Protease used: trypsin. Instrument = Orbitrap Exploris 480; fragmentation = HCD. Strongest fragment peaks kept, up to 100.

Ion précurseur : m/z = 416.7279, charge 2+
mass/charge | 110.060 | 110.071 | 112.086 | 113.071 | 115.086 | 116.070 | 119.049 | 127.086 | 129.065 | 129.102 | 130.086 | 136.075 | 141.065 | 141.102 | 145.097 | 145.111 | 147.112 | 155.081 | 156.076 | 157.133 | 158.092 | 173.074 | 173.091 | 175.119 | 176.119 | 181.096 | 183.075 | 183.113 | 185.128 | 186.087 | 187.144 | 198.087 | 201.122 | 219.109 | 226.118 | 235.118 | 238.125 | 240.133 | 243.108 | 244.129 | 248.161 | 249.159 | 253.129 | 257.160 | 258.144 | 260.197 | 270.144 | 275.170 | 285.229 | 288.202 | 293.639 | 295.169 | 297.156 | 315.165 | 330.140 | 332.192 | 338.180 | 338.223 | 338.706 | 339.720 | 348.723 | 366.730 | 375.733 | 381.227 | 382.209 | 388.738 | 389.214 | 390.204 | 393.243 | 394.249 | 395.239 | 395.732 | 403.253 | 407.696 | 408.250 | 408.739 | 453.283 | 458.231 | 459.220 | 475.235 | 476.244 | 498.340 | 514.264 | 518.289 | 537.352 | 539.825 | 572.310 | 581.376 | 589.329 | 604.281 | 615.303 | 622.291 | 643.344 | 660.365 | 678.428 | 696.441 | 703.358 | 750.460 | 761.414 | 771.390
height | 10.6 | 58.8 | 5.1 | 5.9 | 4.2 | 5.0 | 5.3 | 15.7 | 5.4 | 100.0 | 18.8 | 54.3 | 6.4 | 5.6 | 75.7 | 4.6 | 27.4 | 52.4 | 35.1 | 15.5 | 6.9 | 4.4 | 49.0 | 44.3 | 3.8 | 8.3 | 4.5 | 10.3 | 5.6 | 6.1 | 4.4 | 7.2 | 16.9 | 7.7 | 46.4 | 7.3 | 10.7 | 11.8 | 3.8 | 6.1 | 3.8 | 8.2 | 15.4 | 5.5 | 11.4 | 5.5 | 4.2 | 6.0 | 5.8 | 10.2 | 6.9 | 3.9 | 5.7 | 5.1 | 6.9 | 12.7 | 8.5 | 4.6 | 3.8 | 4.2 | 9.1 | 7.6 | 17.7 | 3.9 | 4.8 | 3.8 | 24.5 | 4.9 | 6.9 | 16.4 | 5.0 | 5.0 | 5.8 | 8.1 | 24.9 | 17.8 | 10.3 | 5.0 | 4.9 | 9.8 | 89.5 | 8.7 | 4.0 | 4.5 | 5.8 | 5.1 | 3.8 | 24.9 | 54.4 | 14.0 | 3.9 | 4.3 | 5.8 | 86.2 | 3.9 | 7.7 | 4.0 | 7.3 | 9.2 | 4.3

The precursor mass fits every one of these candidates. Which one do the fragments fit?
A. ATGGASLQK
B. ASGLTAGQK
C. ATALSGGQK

Pick C, ATALSGGQK.

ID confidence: 99%
Interpreted peaks: {"147.112": "y1", "275.170": "y2", "332.192": "y3", "389.214": "y4", "476.244": "y5", "589.329": "y6", "295.169": "y6 2+", "660.365": "y7", "761.414": "y8", "173.091": "b2", "244.129": "b3", "129.102": "y1-H2O", "130.086": "y1-NH3", "257.160": "y2-H2O", "258.144": "y2-NH3", "315.165": "y3-NH3", "458.231": "y5-H2O", "459.220": "y5-NH3", "643.344": "y7-NH3", "155.081": "b2-H2O", "226.118": "b3-H2O", "145.097": "a2", "157.133": "AL-CO internal", "158.092": "GQ-CO internal", "183.113": "LS-H2O internal", "185.128": "AL internal", "186.087": "GQ internal", "201.122": "LS internal", "243.108": "GGQ internal", "330.140": "SGGQ internal"}